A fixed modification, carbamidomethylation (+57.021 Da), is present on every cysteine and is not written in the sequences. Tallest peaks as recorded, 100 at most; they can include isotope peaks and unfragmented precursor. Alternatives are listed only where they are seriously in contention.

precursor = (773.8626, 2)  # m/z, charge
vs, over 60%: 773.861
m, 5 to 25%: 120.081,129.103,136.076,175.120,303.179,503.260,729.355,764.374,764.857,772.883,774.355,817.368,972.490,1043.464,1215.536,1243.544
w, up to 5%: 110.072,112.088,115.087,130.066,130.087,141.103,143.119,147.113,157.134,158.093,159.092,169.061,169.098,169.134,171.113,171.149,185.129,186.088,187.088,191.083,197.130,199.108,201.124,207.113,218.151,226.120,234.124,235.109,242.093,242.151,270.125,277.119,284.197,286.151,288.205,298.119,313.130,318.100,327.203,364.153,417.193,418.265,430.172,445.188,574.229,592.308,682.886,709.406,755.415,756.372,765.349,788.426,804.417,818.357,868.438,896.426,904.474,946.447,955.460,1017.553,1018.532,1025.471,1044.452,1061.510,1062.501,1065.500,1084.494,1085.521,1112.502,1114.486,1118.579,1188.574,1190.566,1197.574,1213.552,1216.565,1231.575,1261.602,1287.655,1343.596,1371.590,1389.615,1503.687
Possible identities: {"VAYTSENMYEAIR": "confident, 99%"}
Monoisotopic mass: 1545.7133 Da
Precursor error: -1.7 ppm
Explained intensity: 34%
Bonds covered: 8 of 12
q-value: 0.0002
Organism: Streptomyces rimosus
Fragment matches:
112.088,immonium R-NH3
136.076,immonium Y
143.119,a2
158.093,y1-NH3
171.113,b2
175.120,y1
288.205,y2
764.374,y6-H2O
764.857,precursor-H2O^2+
765.349,b7
773.861,precursor^2+
896.426,y7
1025.471,y8
1112.502,y9
1213.552,y10

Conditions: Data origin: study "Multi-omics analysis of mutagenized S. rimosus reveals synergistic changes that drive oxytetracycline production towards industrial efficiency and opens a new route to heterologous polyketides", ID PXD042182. Taxon: Streptomyces rimosus subsp. rimosus. Experimental condition: material: cells. Digested with trypsin. The instrument was Q Exactive HF. The software merged each recognised isotope cluster into one peak at charge 1.